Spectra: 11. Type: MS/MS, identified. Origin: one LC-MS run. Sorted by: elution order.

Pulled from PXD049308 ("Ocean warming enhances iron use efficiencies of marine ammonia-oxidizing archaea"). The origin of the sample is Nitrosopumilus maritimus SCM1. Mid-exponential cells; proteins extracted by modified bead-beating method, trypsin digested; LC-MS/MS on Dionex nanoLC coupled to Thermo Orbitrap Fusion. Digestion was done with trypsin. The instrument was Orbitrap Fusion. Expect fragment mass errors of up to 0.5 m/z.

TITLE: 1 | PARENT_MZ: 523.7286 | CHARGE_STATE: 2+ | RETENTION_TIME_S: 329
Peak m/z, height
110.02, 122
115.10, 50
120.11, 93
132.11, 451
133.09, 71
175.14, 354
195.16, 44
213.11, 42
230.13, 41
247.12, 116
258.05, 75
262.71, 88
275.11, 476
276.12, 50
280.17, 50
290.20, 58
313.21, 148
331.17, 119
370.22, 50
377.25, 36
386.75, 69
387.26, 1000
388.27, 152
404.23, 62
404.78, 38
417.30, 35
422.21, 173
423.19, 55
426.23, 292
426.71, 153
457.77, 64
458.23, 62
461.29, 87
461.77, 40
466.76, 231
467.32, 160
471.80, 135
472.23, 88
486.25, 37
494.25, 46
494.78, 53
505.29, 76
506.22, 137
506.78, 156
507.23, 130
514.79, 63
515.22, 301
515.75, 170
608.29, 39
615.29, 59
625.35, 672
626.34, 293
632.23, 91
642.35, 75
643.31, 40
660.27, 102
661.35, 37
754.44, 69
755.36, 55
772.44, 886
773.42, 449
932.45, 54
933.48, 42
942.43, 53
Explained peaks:
mz,ion
175.14,y1 +R
290.20,y2 +D
387.26,y3 +P
262.71,y4 2+ +H
625.35,y5 +T
313.21,y5 2+
772.44,y6 +F
386.75,y6 2+
932.45,y7 +C(+57.02)
466.76,y7 2+
275.11,b2 +NC(+57.02)
422.21,b3 +F
660.27,b5 +TH
370.22,y3-NH3
608.29,y5-NH3
754.44,y6-H2O
258.05,b2-NH3
404.23,b3-H2O
505.29,b4-H2O
506.22,b4-NH3
642.35,b5-H2O
247.12,a2
514.79,precursor-H2O 2+
110.02,imm H
120.11,imm F
388.27,y3 isotope
423.19,b3 isotope
626.34,y5 isotope
661.35,b5 isotope
773.42,y6 isotope
Top candidate: NC(+57.02)FTHPDR (confident)
Explained intensity: 65%; Neutral mass: 1045.443 Da

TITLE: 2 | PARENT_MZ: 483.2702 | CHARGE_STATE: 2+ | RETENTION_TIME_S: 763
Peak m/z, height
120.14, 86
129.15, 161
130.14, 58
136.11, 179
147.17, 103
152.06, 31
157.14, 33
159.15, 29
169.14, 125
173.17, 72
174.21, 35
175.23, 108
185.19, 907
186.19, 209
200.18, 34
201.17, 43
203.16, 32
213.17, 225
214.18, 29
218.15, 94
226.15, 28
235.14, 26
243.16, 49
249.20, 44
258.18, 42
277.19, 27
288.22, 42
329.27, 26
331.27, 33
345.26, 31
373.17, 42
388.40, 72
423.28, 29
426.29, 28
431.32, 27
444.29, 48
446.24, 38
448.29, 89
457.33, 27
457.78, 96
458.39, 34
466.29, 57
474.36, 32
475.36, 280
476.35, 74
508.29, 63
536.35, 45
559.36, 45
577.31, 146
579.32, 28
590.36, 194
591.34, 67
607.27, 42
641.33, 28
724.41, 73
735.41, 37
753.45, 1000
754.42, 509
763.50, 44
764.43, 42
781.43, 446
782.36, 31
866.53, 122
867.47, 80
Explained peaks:
mz,ion
147.17,y1 +K
218.15,y2 +A
331.27,y3 +L
388.40,y4 +G
475.36,y5 +S
590.36,y6 +D
753.45,y7 +Y
866.53,y8 +I
213.17,b2 +VI
129.15,y1-H2O
200.18,y2-H2O
201.17,y2-NH3
457.33,y5-H2O
458.39,y5-NH3
735.41,y7-H2O
185.19,a2
136.11,imm Y
476.35,y5 isotope
591.34,y6 isotope
754.42,y7 isotope
867.47,y8 isotope
Top candidate: VIYDSGLAK (confident)
Explained intensity: 61%; Neutral mass: 964.526 Da

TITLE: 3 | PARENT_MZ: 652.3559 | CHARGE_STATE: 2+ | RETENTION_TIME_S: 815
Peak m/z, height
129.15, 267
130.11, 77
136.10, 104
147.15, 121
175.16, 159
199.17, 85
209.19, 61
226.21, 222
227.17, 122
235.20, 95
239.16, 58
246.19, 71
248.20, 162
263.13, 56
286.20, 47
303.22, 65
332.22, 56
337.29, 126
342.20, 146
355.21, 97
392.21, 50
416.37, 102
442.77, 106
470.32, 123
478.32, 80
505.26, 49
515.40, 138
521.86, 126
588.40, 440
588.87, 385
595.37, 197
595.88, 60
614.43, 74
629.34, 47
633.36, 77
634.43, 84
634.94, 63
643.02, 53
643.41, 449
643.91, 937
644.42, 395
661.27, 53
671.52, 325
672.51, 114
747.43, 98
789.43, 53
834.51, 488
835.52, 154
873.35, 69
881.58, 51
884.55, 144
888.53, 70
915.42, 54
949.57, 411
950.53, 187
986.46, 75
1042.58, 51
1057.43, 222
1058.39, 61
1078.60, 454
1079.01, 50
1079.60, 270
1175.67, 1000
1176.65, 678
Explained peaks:
mz,ion
175.16,y1 +R
303.22,y2 +Q
416.37,y3 +I
515.40,y4 +V
614.43,y5 +V
671.52,y6 +G
834.51,y7 +Y
949.57,y8 +D
1078.60,y9 +E
1175.67,y10 +P
588.40,y10 2+
226.21,b2 +KP
355.21,b3 +E
470.32,b4 +D
633.36,b5 +Y
789.43,b7 +GV
888.53,b8 +V
286.20,y2-NH3
209.19,b2-NH3
337.29,b3-H2O
643.41,precursor-H2O 2+
136.10,imm Y
672.51,y6 isotope
835.52,y7 isotope
950.53,y8 isotope
1176.65,y10 isotope
Top candidate: KPEDYGVVIQR (confident)
Explained intensity: 55%; Neutral mass: 1302.697 Da

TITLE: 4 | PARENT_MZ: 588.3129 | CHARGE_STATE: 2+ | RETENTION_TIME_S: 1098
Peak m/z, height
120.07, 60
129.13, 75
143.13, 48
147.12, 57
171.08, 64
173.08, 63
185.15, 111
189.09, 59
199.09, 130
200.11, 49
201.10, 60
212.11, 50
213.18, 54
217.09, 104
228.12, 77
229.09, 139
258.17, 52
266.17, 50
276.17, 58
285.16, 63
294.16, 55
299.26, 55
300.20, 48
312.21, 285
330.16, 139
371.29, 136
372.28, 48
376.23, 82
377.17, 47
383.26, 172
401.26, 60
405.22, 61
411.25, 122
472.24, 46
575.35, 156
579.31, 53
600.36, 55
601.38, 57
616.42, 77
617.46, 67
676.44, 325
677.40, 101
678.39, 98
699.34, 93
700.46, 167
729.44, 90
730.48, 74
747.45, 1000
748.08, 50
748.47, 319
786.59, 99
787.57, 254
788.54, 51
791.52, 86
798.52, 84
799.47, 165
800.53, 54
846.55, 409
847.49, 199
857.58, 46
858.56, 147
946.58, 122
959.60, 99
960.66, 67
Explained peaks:
mz,ion
147.12,y1 +K
276.17,y2 +E
405.22,y3 +E
575.35,y5 +GL
676.44,y6 +T
747.45,y7 +A
846.55,y8 +V
959.60,y9 +L
217.09,b2 +ES
330.16,b3 +L
601.38,b6 +VAT
129.13,y1-H2O
258.17,y2-H2O
729.44,y7-H2O
199.09,b2-H2O
312.21,b3-H2O
411.25,b4-H2O
189.09,a2
401.26,a4
579.31,precursor-H2O 2+
677.40,y6 isotope
847.49,y8 isotope
960.66,y9 isotope
Top candidate: ESLVATGLEEK (confident)
Explained intensity: 50%; Neutral mass: 1174.611 Da

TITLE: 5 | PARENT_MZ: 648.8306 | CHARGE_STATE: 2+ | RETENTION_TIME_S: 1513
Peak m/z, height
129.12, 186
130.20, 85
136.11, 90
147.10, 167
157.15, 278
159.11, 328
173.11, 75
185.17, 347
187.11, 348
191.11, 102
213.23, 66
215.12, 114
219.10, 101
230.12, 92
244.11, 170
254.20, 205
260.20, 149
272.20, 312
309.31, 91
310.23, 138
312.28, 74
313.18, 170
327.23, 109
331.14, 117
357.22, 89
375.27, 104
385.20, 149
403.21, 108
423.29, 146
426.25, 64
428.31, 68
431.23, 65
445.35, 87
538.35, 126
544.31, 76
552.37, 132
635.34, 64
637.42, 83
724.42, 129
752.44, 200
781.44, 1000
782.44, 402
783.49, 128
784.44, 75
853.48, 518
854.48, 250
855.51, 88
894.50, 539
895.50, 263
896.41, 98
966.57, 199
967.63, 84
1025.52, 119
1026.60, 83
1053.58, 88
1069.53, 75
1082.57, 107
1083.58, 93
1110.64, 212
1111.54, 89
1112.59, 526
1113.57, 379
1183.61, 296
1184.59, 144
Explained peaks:
mz,ion
147.10,y1 +K
260.20,y2 +L
423.29,y3 +Y
552.37,y4 +E
724.42,y6 +GD
781.44,y7 +G
894.50,y8 +I
1025.52,y9 +M
1112.59,y10 +S
1183.61,y11 +A
185.17,b2 +IA
272.20,b3 +S
403.21,b4 +M
129.12,y1-H2O
254.20,b3-H2O
385.20,b4-H2O
157.15,a2
244.11,a3
375.27,a4
136.11,imm Y
782.44,y7 isotope
895.50,y8 isotope
1026.60,y9 isotope
1113.57,y10 isotope
1184.59,y11 isotope
Top candidate: IASMIGGDEYLK (confident)
Explained intensity: 56%; Neutral mass: 1295.647 Da

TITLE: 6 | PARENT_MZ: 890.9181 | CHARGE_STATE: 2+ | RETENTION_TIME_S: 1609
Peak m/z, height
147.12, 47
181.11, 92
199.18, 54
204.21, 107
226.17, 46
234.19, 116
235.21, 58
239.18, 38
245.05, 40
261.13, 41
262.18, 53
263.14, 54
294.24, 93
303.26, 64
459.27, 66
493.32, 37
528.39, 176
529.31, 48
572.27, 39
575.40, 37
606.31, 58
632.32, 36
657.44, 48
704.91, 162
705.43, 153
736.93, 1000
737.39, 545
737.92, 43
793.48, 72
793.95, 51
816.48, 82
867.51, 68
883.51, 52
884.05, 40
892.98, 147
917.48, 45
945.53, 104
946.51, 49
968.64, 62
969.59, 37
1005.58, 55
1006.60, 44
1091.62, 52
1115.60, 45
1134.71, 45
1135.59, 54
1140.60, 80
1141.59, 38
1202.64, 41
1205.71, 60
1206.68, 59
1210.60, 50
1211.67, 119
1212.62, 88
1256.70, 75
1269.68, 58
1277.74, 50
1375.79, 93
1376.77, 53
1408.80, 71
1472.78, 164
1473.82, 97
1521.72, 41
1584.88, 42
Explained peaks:
mz,ion
147.12,y1 +K
261.13,y2 +N
816.48,y7
917.48,y8 +T
459.27,y8 2+
262.18,b2 +NF
1115.60,y10-H2O
245.05,b2-NH3
234.19,a2
Top candidate: NFDEAAESTEIAELNK (fairly confident)
Explained intensity: 9%; Neutral mass: 1779.822 Da

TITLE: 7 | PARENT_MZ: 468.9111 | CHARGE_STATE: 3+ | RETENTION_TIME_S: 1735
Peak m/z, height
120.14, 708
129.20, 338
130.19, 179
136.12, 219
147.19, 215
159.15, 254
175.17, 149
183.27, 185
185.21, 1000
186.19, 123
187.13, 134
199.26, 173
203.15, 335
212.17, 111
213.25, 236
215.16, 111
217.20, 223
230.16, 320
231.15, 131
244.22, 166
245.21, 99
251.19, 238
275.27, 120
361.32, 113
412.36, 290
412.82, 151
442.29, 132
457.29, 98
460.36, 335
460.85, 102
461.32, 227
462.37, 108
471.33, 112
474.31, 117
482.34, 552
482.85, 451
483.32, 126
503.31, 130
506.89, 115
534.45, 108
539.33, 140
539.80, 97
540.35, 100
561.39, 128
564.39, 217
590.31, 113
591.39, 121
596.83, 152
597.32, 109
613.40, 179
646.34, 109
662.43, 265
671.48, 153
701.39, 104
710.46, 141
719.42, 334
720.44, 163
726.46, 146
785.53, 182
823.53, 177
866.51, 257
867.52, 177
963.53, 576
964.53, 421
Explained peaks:
mz,ion
147.19,y1 +K
275.27,y2 +K
461.32,y3 +W
590.31,y4 +E
719.42,y5 +E
866.51,y6 +F
963.53,y7 +P
482.34,y7 2+
596.83,y9 2+ +DN
646.34,y10 2+ +V
213.25,b2 +LV
442.29,b4 +DN
129.20,y1-H2O
185.21,a2
539.33,b5 or y8 2+
120.14,imm F
159.15,imm W
720.44,y5 isotope
867.52,y6 isotope
964.53,y7 isotope
Top candidate: LVDNPFEEWKK (confident)
Explained intensity: 46%; Neutral mass: 1403.711 Da

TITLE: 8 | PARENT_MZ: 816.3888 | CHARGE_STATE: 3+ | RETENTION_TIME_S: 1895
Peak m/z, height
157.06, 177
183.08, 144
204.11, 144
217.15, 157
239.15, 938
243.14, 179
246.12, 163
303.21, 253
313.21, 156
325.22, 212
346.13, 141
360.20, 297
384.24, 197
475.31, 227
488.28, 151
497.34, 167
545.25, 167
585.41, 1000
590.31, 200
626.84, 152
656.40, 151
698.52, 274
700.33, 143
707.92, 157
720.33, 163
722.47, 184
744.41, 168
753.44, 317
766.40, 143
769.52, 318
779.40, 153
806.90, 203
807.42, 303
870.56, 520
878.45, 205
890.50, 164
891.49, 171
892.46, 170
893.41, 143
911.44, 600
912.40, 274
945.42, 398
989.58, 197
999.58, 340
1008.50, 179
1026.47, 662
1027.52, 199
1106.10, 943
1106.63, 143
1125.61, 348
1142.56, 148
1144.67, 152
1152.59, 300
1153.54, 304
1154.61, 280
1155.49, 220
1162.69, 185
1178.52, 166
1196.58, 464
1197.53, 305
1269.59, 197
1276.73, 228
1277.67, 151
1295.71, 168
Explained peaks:
mz,ion
360.20,y3 +ANR
475.31,y4 +D
590.31,y5 +D
753.44,y6 +Y
911.44,y8 +GT
1026.47,y9 +D
1125.61,y10 +V
1196.58,y11 +A
1295.71,y12 +V
313.21,b3 +IAQ
384.24,b4 +A
497.34,b5 +L
989.58,b10
1152.59,b11 +Y
1008.50,y9-H2O
1178.52,y11-H2O
912.40,y8 isotope
1027.52,y9 isotope
1197.53,y11 isotope
Top candidate: IAQALSYGANYVAVDGTYDDANR (confident)
Explained intensity: 32%; Neutral mass: 2446.145 Da

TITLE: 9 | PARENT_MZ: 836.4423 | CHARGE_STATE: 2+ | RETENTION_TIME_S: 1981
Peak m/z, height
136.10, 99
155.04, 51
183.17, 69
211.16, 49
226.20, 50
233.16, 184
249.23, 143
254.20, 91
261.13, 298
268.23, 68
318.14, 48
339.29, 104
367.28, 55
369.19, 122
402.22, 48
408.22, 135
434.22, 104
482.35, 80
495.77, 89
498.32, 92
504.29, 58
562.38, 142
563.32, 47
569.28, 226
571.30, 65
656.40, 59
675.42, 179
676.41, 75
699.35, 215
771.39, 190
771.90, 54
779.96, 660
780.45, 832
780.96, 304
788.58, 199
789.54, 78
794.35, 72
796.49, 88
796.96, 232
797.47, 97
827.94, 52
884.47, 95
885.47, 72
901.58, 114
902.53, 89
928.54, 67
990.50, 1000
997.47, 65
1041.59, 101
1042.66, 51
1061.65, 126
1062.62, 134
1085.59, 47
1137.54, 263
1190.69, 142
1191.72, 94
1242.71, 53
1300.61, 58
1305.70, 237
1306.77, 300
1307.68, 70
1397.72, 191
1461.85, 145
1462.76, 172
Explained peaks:
mz,ion
434.22,y4
562.38,y5 +Q
675.42,y6 +I
788.58,y7 +I
901.58,y8 +I
1061.65,y9 +C(+57.02)
1190.69,y10 +E
1305.70,y11 +D
1461.85,y13 +GV
779.96,y14 2+ +P
211.16,b2 +IP
268.23,b3 +G
367.28,b4 +V
482.35,b5 +D
771.39,b7 +EC(+57.02)
884.47,b8 +I
997.47,b9 +I
183.17,a2
339.29,a4
563.32,y5 isotope
676.41,y6 isotope
789.54,y7 isotope
1191.72,y10 isotope
Top candidate: IPGVDEC(+57.02)IIIQTASR (confident)
Explained intensity: 32%; Neutral mass: 1670.870 Da

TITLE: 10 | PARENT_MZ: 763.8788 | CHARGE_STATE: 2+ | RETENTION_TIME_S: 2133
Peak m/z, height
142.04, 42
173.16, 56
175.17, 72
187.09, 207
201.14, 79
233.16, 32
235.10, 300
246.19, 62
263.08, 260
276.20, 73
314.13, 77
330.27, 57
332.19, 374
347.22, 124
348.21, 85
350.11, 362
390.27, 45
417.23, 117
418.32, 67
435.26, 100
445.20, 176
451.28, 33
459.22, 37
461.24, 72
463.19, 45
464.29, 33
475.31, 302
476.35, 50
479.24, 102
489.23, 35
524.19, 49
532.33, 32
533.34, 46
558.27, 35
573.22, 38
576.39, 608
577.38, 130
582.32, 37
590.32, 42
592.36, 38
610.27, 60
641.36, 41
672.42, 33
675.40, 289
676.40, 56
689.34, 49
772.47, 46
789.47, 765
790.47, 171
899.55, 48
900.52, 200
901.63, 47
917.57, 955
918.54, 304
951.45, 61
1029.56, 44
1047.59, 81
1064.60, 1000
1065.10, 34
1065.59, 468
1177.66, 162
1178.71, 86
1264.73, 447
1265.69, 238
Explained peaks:
mz,ion
175.17,y1 +R
246.19,y2 +A
347.22,y3 +T
418.32,y4 +A
475.31,y5 +G
576.39,y6 +T
675.40,y7 +V
789.47,y8 +N
917.57,y9 +Q
459.22,y9 2+
1064.60,y10 +F
1177.66,y11 +L
1264.73,y12 +S
263.08,b2 +MM
350.11,b3 +S
463.19,b4 +L
610.27,b5 +F
951.45,b8 +QNV
330.27,y3-NH3
558.27,y6-H2O
772.47,y8-NH3
899.55,y9-H2O
900.52,y9-NH3
1047.59,y10-NH3
332.19,b3-H2O
445.20,b4-H2O
592.36,b5-H2O
235.10,a2
435.26,a4
582.32,a5
476.35,y5 isotope
577.38,y6 isotope
676.40,y7 isotope
790.47,y8 isotope
901.63,y9-NH3 isotope
918.54,y9 isotope
1178.71,y11 isotope
1265.69,y12 isotope
Top candidate: MMSLFQNVTGATAR (confident)
Explained intensity: 81%; Neutral mass: 1525.743 Da

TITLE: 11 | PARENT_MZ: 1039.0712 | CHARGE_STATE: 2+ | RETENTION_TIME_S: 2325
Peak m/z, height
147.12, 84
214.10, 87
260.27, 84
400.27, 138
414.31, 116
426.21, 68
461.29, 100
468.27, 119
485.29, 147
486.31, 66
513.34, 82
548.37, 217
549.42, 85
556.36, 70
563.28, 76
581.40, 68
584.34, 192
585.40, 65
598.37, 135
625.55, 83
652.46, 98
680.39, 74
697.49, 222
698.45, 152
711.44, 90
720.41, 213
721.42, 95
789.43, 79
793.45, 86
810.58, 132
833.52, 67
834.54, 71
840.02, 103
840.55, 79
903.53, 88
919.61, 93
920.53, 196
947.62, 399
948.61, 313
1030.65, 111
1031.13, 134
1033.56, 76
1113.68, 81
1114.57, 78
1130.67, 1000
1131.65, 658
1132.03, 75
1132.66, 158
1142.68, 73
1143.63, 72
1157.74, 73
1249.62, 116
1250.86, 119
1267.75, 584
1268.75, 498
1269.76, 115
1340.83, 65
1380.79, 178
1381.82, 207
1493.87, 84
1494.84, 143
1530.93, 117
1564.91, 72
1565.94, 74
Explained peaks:
mz,ion
147.12,y1 +K
260.27,y2 +L
461.29,y4 +SN
548.37,y5 +S
720.41,y7 +GD
833.52,y8 +I
920.53,y9 +S
1033.56,y10 +L
1130.67,y11 +P
1267.75,y12 +H
1380.79,y13 +L
1493.87,y14 +L
1564.91,y15 +A
214.10,b2 +VN
400.27,b4 +AD
513.34,b5 +L
584.34,b6 +A
697.49,b7 +L
810.58,b8 +L
947.62,b9 +H
1157.74,b11 +PL
903.53,y9-NH3
1113.68,y11-NH3
1249.62,y12-H2O
625.55,y12-H2O 2+
680.39,b7-NH3
793.45,b8-NH3
1340.83,b13-NH3
485.29,a5
556.36,a6
919.61,a9
549.42,y5 isotope
585.40,b6 isotope
721.42,y7 isotope
1131.65,y11 isotope
1268.75,y12 isotope
1565.94,y15 isotope
Top candidate: VNADLALLHPLSIGDSSNLK (confident)
Explained intensity: 69%; Neutral mass: 2076.128 Da